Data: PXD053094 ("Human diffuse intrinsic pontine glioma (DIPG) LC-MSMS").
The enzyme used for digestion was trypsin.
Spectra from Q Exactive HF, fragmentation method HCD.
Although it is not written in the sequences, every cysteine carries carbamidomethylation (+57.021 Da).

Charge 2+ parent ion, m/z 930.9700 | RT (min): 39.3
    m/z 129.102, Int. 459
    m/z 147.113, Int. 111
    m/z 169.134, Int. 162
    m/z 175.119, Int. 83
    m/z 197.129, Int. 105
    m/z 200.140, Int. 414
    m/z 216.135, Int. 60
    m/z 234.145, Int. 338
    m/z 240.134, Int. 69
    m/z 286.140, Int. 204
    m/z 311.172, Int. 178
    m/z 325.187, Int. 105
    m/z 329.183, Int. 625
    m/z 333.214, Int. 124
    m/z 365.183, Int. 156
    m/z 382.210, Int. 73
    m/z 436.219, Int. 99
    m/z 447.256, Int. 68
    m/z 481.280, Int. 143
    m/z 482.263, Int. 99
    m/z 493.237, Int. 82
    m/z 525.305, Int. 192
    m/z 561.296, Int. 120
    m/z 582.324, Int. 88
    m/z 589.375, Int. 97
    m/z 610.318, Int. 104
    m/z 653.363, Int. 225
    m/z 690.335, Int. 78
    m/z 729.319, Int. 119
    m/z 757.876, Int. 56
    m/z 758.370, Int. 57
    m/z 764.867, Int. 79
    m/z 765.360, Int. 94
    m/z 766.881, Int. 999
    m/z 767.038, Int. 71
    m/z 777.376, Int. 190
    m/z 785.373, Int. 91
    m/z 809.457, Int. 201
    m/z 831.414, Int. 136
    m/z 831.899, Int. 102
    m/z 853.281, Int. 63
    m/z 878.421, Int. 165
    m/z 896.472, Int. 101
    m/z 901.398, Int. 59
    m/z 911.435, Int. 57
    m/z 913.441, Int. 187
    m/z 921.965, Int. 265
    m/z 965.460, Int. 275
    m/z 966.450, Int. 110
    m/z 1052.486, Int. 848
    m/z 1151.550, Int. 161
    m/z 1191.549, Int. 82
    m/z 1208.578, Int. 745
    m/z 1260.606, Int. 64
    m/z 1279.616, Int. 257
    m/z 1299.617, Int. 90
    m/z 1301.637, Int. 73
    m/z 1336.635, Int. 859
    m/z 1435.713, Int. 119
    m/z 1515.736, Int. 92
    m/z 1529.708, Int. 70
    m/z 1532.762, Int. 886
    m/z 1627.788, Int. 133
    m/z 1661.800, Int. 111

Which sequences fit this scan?
* AKEPVGAGVSSTSENNVSK (0.99)

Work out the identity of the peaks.
129.102 -> y1-H2O | 147.113 -> y1 | 169.134 -> int. PV-CO | 197.129 -> int. PV | 200.140 -> b2 | 216.135 -> y2-H2O | 234.145 -> y2 | 311.172 -> b3-H2O | 325.187 -> int. PVGA | 329.183 -> b3 | 333.214 -> y3 | 382.210 -> int. PVGAG | 447.256 -> y4 | 481.280 -> int. PVGAGV | 525.305 -> b5 | 561.296 -> y5 | 582.324 -> b6 | 653.363 -> b7 | 757.876 -> y16-H2O^2 | 758.370 -> y16-NH3^2 | 764.867 -> b16^2 | 766.881 -> y16^2 | 777.376 -> y7 | 809.457 -> b9 | 878.421 -> y8 | 921.965 -> prec-H2O^2 | 965.460 -> y9 | 1052.486 -> y10 | 1151.550 -> y11 | 1191.549 -> y12-NH3 | 1208.578 -> y12 | 1279.616 -> y13 | 1336.635 -> y14 | 1435.713 -> y15 | 1515.736 -> y16-NH3 | 1532.762 -> y16 | 1627.788 -> b17 | 1661.800 -> y17

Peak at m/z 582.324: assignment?
m/z 582.324 represents b6, namely the first 6 residues (AKEPVG), charge 1+.